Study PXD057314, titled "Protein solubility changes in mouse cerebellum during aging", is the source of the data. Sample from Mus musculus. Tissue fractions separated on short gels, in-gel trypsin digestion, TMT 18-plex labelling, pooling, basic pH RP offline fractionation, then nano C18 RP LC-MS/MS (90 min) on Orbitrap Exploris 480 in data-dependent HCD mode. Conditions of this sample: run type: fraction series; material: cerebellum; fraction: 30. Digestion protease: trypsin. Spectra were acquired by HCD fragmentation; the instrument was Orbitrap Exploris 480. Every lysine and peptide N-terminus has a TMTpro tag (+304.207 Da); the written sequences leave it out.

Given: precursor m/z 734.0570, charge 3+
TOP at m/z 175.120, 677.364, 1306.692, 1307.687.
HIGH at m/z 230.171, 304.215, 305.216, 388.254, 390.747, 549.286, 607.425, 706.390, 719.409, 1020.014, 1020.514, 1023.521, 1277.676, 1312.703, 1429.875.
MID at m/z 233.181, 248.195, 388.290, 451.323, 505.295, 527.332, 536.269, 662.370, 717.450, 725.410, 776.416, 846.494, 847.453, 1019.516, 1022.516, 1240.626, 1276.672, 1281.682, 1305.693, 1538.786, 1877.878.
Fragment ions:
y1 175.120
y2 607.425
y2(2+) 304.215
y7 1240.626
y8(2+) 677.364
y10 1538.786
b2 549.286
b3 662.370
b4 776.416
b5 847.453
tag ion 305.216
Call: EDINAIEMEEDKR (very strong, 99%)
Calculated mass: 2199.1338 Da | Precursor error: +7.0 ppm | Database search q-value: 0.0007 | Residues the ladder does not order: E1-D2, E7-D11